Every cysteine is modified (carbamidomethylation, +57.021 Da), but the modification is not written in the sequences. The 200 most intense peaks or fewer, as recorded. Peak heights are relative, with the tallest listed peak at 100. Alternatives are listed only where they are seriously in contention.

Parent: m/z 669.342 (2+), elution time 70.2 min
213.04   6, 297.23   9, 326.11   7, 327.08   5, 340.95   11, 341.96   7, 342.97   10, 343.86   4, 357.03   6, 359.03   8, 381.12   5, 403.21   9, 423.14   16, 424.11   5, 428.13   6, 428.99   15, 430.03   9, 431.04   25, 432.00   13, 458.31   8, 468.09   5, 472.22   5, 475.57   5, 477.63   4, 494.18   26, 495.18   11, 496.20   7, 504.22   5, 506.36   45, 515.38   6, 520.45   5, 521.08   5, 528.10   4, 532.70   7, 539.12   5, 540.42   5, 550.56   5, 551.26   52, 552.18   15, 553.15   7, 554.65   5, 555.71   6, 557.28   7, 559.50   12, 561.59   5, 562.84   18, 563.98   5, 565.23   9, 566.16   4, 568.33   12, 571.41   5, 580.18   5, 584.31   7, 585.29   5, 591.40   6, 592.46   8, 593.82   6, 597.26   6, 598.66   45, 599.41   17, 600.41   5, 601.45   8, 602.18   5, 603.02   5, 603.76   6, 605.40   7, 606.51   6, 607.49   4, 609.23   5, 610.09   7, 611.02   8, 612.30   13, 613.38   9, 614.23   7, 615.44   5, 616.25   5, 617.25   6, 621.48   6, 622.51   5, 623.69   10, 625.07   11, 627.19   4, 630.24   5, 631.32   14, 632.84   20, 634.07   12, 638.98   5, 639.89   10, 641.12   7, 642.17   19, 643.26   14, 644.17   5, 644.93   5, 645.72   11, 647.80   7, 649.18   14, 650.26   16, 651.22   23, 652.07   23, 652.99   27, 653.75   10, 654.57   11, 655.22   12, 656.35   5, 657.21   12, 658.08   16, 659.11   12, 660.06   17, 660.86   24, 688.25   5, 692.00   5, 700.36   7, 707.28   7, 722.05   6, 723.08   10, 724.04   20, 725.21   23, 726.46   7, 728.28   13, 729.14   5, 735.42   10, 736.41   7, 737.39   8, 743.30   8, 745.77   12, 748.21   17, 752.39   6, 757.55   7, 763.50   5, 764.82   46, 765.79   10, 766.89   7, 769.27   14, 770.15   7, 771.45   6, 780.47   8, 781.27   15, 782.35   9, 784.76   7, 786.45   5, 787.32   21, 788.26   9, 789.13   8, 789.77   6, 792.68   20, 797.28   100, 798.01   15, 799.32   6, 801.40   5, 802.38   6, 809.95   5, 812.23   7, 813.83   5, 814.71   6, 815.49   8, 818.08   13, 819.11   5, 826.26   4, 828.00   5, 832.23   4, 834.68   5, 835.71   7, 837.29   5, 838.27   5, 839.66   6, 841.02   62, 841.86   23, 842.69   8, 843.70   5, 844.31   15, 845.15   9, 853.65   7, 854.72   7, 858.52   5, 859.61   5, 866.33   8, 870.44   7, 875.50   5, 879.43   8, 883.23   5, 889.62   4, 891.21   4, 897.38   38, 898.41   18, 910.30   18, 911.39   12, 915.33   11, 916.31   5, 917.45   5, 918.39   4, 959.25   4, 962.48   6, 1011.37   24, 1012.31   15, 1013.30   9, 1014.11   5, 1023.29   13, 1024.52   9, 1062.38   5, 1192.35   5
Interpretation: GASVLEMVGAFEK - very high, 99%
PTMs: none; Formula: C59H96N14O19S; Theoretical neutral mass: 1336.6697 Da; Explained intensity: 18%; Bond coverage: 8 of 12; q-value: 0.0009; Residues the ladder does not order: G1-V4, E12-K13
Annotation:
| m/z | ion |
|---|---|
| 297.23 | b4-H2O |
| 423.14 | y3 |
| 424.11 | y3 isotope |
| 428.13 | b5 |
| 494.18 | y4 |
| 495.18 | y4 isotope |
| 551.26 | y5 |
| 552.18 | y5 isotope |
| 557.28 | b6 |
| 650.26 | y6 |
| 688.25 | b7 |
| 769.27 | b8-H2O |
| 770.15 | b8-H2O isotope |
| 781.27 | y7 |
| 782.35 | y7 isotope |
| 787.32 | b8 |
| 788.26 | b8 isotope |
| 844.31 | b9 |
| 845.15 | b9 isotope |
| 897.38 | b10-H2O |
| 898.41 | b10-H2O isotope |
| 910.30 | y8 |
| 911.39 | y8 isotope |
| 915.33 | b10 |
| 916.31 | b10 isotope |
| 1023.29 | y9 |
| 1062.38 | b11 |

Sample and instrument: Proteins were digested with trypsin. Fragmentation used: CID. Low-resolution MS/MS; allow 0.5 m/z on fragment masses.